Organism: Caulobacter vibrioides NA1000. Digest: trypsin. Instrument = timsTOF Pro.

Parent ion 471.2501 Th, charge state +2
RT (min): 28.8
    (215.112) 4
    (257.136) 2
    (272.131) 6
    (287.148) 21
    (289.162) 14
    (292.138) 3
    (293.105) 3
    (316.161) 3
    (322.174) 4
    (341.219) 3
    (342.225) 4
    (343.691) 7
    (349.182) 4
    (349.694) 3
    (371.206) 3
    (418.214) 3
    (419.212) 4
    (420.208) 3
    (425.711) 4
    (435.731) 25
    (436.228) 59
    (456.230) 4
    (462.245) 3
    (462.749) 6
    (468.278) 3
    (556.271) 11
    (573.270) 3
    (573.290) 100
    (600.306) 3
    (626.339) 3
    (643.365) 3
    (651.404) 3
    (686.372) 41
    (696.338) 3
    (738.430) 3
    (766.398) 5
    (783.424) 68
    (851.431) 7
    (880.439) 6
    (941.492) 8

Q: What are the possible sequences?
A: ASPLHFGGR (99%)

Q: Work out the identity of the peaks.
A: 215.11: y2-NH3, 272.13: y3-NH3, 287.15: y5++, 289.16: y3, 343.69: y6++, 435.73: y8++, 436.23: y4, 462.25: p-H2O++, 573.29: y5, 686.37: y6, 766.40: y7-NH3, 783.42: y7, 941.49: p

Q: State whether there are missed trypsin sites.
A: The peptide contains none.

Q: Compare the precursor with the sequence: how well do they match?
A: Compared with the calculated m/z (471.2512), the error amounts to -2.4 ppm.